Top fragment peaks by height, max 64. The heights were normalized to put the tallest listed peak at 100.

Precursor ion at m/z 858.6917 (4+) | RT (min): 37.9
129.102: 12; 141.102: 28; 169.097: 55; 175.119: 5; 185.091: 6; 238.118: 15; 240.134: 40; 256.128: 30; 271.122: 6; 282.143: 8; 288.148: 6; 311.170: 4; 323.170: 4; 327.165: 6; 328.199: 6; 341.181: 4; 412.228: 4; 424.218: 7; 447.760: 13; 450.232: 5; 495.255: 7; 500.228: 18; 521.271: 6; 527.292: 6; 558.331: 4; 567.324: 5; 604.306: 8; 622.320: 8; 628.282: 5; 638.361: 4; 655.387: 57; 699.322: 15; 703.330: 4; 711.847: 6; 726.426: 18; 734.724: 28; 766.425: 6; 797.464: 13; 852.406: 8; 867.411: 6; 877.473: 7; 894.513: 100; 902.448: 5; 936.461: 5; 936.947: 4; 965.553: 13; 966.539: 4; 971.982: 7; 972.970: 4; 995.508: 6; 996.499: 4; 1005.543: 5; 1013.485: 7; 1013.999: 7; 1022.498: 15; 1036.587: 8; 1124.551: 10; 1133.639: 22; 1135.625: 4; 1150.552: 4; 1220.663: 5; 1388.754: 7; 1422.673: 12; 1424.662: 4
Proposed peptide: MRPDQAPAKEPSNPPSPAATPASPAAPAAPASRPK (very strong)
Modifications: none | Elemental formula: C148H239N45O47S | Share of listed intensity explained: 85% | Backbone bonds with an ion: 21 of 34 | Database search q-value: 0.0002 | From protein: Probable RNA-binding protein sce3 (ALT_3464, A0AAN4T9I1) | Residues the ladder does not order: M1-R2, P3-D4, P7-A8, P11-N13, P14-S16, P17-A18, P21-A22, A31-K35
Peak identities: 129.102 -> y1-H2O | 141.102 -> int AP-CO | 169.097 -> int AP | 185.091 -> int PS | 238.118 -> int SPA-H2O | 240.134 -> int APA | 256.128 -> int SPA | 271.122 -> b2-NH3 | 282.143 -> int PPS | 288.148 -> b2 | 311.170 -> int AAPA | 327.165 -> int SPAA | 328.199 -> y6 2+ | 341.181 -> int PAAT | 412.228 -> int PASR | 424.218 -> int PSPAA | 447.760 -> y9 2+ | 450.232 -> int PPSPA | 495.255 -> int PASPAA | 500.228 -> b4 | 521.271 -> int PPSPAA | 558.331 -> y5 | 567.324 -> y12 2+ | 628.282 -> b5 | 638.361 -> y6-NH3 | 655.387 -> y6 | 699.322 -> b6 | 703.330 -> b13-NH3 2+ | 711.847 -> b13 2+ | 726.426 -> y7 | 797.464 -> y8 | 852.406 -> b16 2+ | 867.411 -> b8 | 894.513 -> y9 | 936.461 -> b18 2+ | 965.553 -> y10 | 971.982 -> b19 2+ | 995.508 -> b9 | 1005.543 -> y22 2+ | 1013.485 -> b20-H2O 2+ | 1022.498 -> b20 2+ | 1036.587 -> y11 | 1124.551 -> b10 | 1133.639 -> y12 | 1220.663 -> y13 | 1388.754 -> y15 | 1422.673 -> b13

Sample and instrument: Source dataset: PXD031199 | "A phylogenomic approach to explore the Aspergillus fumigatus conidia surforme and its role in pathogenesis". Recorded for this sample: material: conidial surface peptides (trypsin shaving); medium: potato dextrose agar. Protease for the digest: trypsin. Measured on Q Exactive HF.